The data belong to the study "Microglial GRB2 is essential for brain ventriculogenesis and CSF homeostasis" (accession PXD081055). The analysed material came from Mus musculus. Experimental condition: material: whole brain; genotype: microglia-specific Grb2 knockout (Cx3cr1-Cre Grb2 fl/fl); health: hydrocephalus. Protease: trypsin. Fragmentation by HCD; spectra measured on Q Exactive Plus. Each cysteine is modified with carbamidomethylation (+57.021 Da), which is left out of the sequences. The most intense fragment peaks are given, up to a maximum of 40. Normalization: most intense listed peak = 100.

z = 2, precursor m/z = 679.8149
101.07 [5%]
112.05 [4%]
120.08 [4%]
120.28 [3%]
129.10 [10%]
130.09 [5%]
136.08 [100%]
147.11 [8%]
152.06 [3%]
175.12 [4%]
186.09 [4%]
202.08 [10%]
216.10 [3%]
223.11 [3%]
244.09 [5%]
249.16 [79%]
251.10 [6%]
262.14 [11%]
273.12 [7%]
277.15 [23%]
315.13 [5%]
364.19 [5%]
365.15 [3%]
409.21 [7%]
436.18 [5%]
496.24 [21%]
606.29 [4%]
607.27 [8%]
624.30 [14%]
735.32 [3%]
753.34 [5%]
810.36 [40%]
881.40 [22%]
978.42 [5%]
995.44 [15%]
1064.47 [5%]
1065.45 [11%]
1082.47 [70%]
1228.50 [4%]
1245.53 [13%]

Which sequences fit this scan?
  IYSNAGEQSFDK [very high, 99%]

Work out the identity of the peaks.
147.11	y1
262.14	y2
409.21	y3
496.24	y4
624.30	y5
753.34	y6
810.36	y7
881.40	y8
995.44	y9
1082.47	y10
1245.53	y11
277.15	b2
364.19	b3
606.29	b6
129.10	y1-H2O
130.09	y1-NH3
607.27	y5-NH3
978.42	y9-NH3
1064.47	y10-H2O
1065.45	y10-NH3
1228.50	y11-NH3
249.16	a2
186.09	internal-NA
202.08	internal-SN
216.10	internal-QS
223.11	internal-YS-CO
251.10	internal-YS
273.12	internal-SNA
315.13	internal-GEQ
365.15	internal-YSN
436.18	internal-YSNA
101.07	Q immonium
120.08	F immonium
136.08	Y immonium

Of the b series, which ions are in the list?
b2, b3 and b6.

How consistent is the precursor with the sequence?
The calculated m/z comes out at 679.8148, for an error of +0.2 ppm.

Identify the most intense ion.
m/z 136.08 is due to Y immonium, that is, the immonium ion of tyrosine.